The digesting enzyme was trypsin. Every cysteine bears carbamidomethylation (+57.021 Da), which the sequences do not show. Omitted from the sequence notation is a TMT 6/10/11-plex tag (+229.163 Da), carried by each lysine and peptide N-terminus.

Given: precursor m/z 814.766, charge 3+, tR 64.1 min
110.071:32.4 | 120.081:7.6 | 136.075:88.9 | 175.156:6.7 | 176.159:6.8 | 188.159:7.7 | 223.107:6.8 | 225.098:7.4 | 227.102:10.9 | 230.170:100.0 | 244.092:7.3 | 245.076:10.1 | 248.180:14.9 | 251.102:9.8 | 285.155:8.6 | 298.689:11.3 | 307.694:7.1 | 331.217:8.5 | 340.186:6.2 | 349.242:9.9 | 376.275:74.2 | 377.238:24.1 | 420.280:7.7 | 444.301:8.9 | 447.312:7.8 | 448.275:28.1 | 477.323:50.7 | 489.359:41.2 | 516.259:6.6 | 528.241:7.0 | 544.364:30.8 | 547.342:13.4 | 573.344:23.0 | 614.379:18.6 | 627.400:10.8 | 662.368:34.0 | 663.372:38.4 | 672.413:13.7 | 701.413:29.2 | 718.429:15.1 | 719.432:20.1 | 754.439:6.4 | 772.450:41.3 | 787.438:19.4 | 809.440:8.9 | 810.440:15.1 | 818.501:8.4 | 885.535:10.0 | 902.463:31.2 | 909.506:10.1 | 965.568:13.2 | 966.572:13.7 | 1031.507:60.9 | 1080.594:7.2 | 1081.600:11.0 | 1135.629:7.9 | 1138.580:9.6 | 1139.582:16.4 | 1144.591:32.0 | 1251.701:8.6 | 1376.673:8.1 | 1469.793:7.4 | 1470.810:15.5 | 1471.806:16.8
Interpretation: TIEVDDELYSYIASHTK
ID confidence: confident, 99%
Mods: only the fixed ones
Monoisotopic mass: 2441.2732 Da
Cleavages seen: 15 of 16
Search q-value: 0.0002
Precursor neutral mass: 2441.276 Da
Stretches of unproven order: S10-Y11
Fragment matches: whole tag at 230.170; immonium Y at 136.075; y1 at 376.275; b7 at 1031.507; y2 at 477.323; y5 at 772.450; immonium H at 110.071; b8 at 1144.591; b6 at 902.463; y4 at 701.413; b3 at 573.344; b5 at 787.438; y3 at 614.379; b4 at 672.413; y3-H2O^2+ at 298.689; DE internal at 245.076; y6 at 885.535; YS internal at 251.102; b2 at 444.301; b1 at 331.217; b10-H2O at 1376.673; y8 at 1135.629; SH internal at 225.098; y3^2+ at 307.694; YS-CO internal at 223.107; y5-H2O at 754.439
Likely co-fragmented peptide: FAVDFVGGDLK [z=2] - b2 at 448.275; y2 at 489.359; b3 at 547.342; b4 at 662.368; y5 at 718.429; b5 at 809.440